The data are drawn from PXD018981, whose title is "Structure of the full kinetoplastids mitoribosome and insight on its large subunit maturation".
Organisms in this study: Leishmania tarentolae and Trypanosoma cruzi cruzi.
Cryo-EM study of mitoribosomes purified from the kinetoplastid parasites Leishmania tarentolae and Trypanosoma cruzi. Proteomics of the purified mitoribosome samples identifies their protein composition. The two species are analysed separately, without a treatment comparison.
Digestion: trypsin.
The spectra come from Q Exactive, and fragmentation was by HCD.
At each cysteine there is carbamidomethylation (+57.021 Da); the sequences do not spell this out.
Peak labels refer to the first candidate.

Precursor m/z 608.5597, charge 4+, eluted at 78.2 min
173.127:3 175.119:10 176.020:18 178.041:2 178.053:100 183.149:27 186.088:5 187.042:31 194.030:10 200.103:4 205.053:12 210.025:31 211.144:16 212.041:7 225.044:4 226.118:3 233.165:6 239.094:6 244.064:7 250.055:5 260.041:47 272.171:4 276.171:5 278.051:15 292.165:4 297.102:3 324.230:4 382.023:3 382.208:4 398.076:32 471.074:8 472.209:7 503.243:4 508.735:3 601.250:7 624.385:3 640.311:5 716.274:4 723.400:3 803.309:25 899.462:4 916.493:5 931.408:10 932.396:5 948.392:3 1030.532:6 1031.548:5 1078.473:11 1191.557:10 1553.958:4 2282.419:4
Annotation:
y1 +R: 175.119
y3 +HC: 472.209
y4 +E: 601.250
y5 +D: 716.274
y6 +S: 803.309
y7 +K: 931.408
y8 +F: 1078.473
y9 +L: 1191.557
b9: 916.493
b10 +N: 1030.532
b9-NH3: 899.462
Putative peptide: SAQGYKPIANPILFKSDEHCR
Chance of being right: 99%
Theoretical neutral mass: 2430.2114 Da
Backbone bonds with an ion: 10 of 20
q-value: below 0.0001
From protein: Uncharacterized protein (LtaPh_1803300, A0A640KDG8)
Position in protein: 22-42
Order not shown by the fragments: S1-A9, P11-I12, H19-C20